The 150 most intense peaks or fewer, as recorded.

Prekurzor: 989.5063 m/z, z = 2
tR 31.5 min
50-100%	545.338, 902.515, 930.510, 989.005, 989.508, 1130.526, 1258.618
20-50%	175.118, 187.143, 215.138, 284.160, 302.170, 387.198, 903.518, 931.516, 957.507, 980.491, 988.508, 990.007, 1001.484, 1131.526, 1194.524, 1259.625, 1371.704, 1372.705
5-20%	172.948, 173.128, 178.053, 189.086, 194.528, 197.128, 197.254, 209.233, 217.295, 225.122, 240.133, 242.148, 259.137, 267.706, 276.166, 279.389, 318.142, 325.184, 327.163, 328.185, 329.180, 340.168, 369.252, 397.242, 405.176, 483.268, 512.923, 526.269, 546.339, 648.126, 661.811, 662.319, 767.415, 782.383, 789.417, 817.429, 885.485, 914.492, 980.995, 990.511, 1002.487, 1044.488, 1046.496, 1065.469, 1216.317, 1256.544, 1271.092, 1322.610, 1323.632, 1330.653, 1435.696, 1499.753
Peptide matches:
#1 TLSLQLKEM[+15.9949]EEDGLVTR | firm
Elemental formula: C83H144N22O31S
Calculated mass: 1977.0089 Da
Intensity explained: 59%
Backbone bonds with an ion: 11 of 16
Protein: Transcriptional regulator, HxlR family (Fjoh_0113, A5FNR6)
Residues: 52-68
Observed mass: 1976.998 Da
Order not fixed by the main ion series: T1-L2, M9-E10, E11-D12, G13-V15
Peaks accounted for:
| m/z | ion |
|---|---|
| 175.118 | y1 |
| 276.166 | y2 |
| 545.338 | y5 |
| 789.417 | y7 |
| 1065.469 | y9 |
| 1194.524 | y10 |
| 1322.610 | y11 |
| 661.811 | y11++ |
| 1435.696 | y12 |
| 782.383 | y13++ |
| 215.138 | b2 |
| 302.170 | b3 |
| 259.137 | y2-NH3 |
| 1001.484 | y9-CH4SO |
| 1130.526 | y10-CH4SO |
| 1258.618 | y11-CH4SO |
| 1371.704 | y12-CH4SO |
| 1499.753 | y13-CH4SO |
| 197.128 | b2-H2O |
| 284.160 | b3-H2O |
| 397.242 | b4-H2O |
| 187.143 | a2 |
| 957.507 | prec-CH4SO++ |
| 980.491 | prec-H2O++ |
| 989.508 | prec++ |
| 329.180 | SLQ internal |
| 405.176 | KEM[+15.9949] internal |
| 546.339 | y5 13C |
| 662.319 | y11++ 13C |
| 980.995 | prec-H2O++ 13C |
| 990.007 | prec++ 13C |
| 990.511 | prec++ 13C2 |
| 1002.487 | y9-CH4SO 13C |
| 1131.526 | y10-CH4SO 13C |
| 1259.625 | y11-CH4SO 13C |
| 1372.705 | y12-CH4SO 13C |

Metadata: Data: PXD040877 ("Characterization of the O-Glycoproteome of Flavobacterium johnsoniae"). Source species: Flavobacterium johnsoniae UW101. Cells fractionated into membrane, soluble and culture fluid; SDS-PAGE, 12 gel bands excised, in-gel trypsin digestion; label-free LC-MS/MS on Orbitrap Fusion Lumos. Conditions of this sample: strain: UW101; material: soluble fraction; extract: SDS-PAGE gel bands, trypsin digest. Proteins were digested with trypsin. Mass spectrometer used: Orbitrap Fusion Lumos.